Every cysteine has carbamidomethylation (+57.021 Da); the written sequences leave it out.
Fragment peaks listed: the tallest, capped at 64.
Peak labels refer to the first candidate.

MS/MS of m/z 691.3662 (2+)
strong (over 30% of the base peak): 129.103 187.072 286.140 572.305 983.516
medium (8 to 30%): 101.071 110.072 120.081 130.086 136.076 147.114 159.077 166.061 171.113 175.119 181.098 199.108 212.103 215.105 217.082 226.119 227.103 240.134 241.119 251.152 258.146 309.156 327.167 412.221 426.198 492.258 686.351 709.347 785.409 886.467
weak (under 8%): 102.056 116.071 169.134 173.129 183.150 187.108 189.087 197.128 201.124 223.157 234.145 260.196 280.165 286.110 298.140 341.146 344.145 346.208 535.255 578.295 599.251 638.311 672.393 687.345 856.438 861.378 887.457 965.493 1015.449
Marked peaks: 101.071 -> Q immonium, 102.056 -> E immonium, 129.103 -> y1-H2O, 130.086 -> y1-NH3, 147.114 -> y1, 159.077 -> a2, 171.113 -> int(AV), 173.129 -> int(TV-CO), 181.098 -> int(PT-H2O), 187.072 -> b2, 199.108 -> int(PT), 201.124 -> int(TV), 212.103 -> int(NP), 227.103 -> int(PE), 258.146 -> a3, 286.140 -> b3, 298.140 -> int(PEA), 341.146 -> int(NPE), 346.208 -> y3, 412.221 -> int(PTVN), 426.198 -> int(PEAQ), 492.258 -> y9 2+, 572.305 -> y5, 638.311 -> int(PTVNPE), 686.351 -> y6, 785.409 -> y7, 886.467 -> y8, 965.493 -> y9-H2O, 983.516 -> y9
Proposed peptide: DAVLPTVNPEAQK
Match confidence: near certain
Mods: none
Molecular formula: C60H100N16O21
Precursor error: -5.1 ppm
Backbone bonds with an ion: 9 of 12
Organism: Neurospora crassa
Residues the ladder does not order: D1-A2, P9-E10, A11-Q12

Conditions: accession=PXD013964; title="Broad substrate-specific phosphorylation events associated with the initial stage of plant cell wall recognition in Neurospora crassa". The biological source of the sample is Neurospora crassa. Experimental condition: strain: FGSC 2489; genotype: wild type; medium: Vogel's salts, pre-grown on 2% sucrose; treatment: D-galacturonic acid + L-rhamnose; dose: 1 mM each; time: 2 minute. The peptides result from digestion with trypsin. The instrument was Q Exactive.